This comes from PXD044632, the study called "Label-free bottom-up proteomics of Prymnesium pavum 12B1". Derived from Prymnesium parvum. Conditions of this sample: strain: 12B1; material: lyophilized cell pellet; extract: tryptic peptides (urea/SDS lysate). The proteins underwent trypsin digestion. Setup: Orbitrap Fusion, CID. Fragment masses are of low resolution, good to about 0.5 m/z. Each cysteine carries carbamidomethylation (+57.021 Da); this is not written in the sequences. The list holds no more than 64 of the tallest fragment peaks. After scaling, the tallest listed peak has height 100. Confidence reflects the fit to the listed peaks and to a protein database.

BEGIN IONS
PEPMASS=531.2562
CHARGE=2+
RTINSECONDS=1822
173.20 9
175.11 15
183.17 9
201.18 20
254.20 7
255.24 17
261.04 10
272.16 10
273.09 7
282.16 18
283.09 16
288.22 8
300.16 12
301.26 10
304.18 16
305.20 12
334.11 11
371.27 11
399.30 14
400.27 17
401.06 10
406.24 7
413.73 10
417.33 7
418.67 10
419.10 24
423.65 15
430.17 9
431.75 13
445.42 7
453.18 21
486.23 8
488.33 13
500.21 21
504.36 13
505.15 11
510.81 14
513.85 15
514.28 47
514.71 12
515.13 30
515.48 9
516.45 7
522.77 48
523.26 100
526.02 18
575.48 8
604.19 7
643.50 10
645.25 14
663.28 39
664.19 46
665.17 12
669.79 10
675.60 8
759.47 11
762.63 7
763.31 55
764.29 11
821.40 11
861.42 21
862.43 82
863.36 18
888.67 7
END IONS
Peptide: VTVVDEDER (high, 99%)
Modified residues: none
Elemental formula: C43H72N12O19
Precursor mass error: -5.5 ppm
Cleavages seen: 7 of 8
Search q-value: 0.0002
Protein: UDP-glucose 6-dehydrogenase (AB1Y20_010928, A0AB34IPW3)
Position in protein: 51-59
Marked peaks: y1 175.11, y2 304.18, y3 419.10, y5 663.28, y7 861.42, b2 201.18, b3 300.16, b4 399.30, b5 514.28, y5-H2O 645.25, b2-H2O 183.17, b3-H2O 282.16, a2 173.20, a3 272.16